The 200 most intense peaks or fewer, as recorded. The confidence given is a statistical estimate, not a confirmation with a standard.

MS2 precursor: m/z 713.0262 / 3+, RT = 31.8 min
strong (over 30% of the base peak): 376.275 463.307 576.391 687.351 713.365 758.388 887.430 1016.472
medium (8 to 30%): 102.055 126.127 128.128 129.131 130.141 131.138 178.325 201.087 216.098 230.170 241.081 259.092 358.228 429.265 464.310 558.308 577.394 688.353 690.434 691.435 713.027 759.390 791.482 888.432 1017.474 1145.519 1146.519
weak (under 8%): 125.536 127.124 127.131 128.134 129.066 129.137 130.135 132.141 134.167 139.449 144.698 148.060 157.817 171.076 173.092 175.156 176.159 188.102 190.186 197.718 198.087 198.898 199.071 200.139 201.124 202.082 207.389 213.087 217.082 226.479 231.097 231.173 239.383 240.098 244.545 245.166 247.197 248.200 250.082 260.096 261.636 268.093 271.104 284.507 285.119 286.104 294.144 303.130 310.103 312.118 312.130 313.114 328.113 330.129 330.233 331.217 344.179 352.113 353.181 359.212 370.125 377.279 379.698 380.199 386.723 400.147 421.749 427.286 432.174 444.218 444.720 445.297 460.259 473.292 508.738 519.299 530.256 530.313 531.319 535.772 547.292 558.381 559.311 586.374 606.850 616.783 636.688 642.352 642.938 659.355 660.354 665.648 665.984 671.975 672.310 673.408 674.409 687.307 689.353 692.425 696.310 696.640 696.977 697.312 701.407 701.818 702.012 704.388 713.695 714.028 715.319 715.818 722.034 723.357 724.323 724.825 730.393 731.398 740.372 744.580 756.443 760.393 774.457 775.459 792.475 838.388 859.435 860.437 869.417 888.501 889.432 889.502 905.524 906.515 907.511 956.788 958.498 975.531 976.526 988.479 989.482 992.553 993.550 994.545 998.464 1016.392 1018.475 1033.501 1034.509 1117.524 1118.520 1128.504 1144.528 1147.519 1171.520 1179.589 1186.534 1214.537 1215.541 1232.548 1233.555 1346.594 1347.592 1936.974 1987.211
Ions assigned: 376.275 y1, 463.307 y2, 576.391 y3, 690.434 y4, 791.482 y5, 905.524 y6, 992.553 y7, 358.228 b1, 429.265 b2, 558.308 b3, 687.351 b4, 758.388 b5, 887.430 b6, 1016.472 b7, 1145.519 b8, 1232.548 b9, 1346.594 b10, 445.297 y2-H2O, 558.381 y3-H2O, 673.408 y4-NH3, 774.457 y5-NH3, 888.501 y6-NH3, 975.531 y7-NH3, 740.372 b5-H2O, 869.417 b6-H2O, 998.464 b7-H2O, 1214.537 b9-H2O, 330.233 a1, 530.313 a3, 659.355 a4, 730.393 a5, 859.435 a6, 988.479 a7, 1117.524 a8, 713.027 parent^3, 173.092 int AE-CO, 188.102 int NT-CO, 198.087 int NT-H2O, 199.071 int Q[Deamidated]S-H2O, 201.087 int AE, 201.124 int LS, 202.082 int SN, 216.098 int NT, 217.082 int Q[Deamidated]S, 231.097 int EE-CO, 241.081 int EE-H2O, 259.092 int EE, 285.119 int SNT-H2O, 303.130 int SNT, 312.118 int AEE-H2O, 330.129 int AEE, 432.174 int Q[Deamidated]SNT, 102.055 immonium E, 230.170 tag ion, 126.127 reporter ion, 127.124 reporter ion, 127.131 reporter ion, 128.128 reporter ion, 128.134 reporter ion, 129.131 reporter ion, 129.137 reporter ion, 130.135 reporter ion, 130.141 reporter ion, 131.138 reporter ion, 132.141 reporter ion isotope, 231.173 tag ion isotope, 260.096 int EE isotope, 377.279 y1 isotope, 464.310 y2 isotope, 531.319 a3 isotope, 559.311 b3 isotope, 577.394 y3 isotope, 660.354 a4 isotope, 674.409 y4-NH3 isotope, 688.353 b4 isotope, 689.353 b4 2nd isotope, 691.435 y4 isotope, 731.398 a5 isotope, 759.390 b5 isotope, 760.393 b5 2nd isotope, 775.459 y5-NH3 isotope, 860.437 a6 isotope, 888.432 b6 isotope, 889.432 b6 2nd isotope, 889.502 y6-NH3 isotope, 989.482 a7 isotope, 993.550 y7 isotope, 994.545 y7 2nd isotope, 1017.474 b7 isotope, 1018.475 b7 2nd isotope, 1118.520 a8 isotope, 1146.519 b8 isotope, 1147.519 b8 2nd isotope, 1215.541 b9-H2O isotope, 1233.555 b9 isotope, 1347.592 b10 isotope
Matches: {"[TMT6plex]-QAEEAEEQ[Deamidated]SNTNLSK[TMT6plex]": "confident, 99%"}
Modified residues: a TMT 6/10/11-plex tag on the N-terminus, deamidation on Q8 and a TMT 6/10/11-plex tag on K15 | Matched intensity: 76% | Bond coverage: 14 of 14 | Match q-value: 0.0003 | From protein: Myosin-2 (Myh2, G3UW82) | Residues: 1888-1902 | Observed mass: 2136.057 Da | Stretches of unproven order: none

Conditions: The material is from Mus musculus. Digested with trypsin. What were the spectra measured on? Orbitrap Fusion Lumos.